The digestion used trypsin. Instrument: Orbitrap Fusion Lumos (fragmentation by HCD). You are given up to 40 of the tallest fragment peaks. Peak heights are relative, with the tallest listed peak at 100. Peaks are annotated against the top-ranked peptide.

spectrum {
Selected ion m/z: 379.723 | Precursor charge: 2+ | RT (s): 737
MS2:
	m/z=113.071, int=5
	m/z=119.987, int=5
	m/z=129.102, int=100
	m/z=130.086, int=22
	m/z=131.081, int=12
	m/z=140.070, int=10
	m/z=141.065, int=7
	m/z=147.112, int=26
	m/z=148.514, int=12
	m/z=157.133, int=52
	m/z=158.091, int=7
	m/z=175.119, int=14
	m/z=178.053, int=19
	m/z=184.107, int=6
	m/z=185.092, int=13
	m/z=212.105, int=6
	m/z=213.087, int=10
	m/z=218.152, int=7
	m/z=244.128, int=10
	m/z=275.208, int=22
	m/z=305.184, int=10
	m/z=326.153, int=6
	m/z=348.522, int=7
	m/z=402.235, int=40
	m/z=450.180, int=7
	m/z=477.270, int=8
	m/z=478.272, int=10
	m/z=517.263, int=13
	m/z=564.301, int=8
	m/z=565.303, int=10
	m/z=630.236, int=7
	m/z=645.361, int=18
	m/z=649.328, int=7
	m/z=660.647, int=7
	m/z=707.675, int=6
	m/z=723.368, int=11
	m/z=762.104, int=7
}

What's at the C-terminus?
Lysine, symbol K.

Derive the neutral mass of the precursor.
757.431 Da, found by subtracting 1.00728 from the m/z and multiplying the difference by 2.

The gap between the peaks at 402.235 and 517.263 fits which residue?
Taking the difference yields 115.028, in agreement with aspartate (D), residue mass 115.027.

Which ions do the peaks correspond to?
147.112: y1; 218.152: y2; 305.184: y3; 402.235: y4; 517.263: y5; 645.361: y6; 129.102: y1-H2O; 130.086: y1-NH3

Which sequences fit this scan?
IKDPSAK (99%)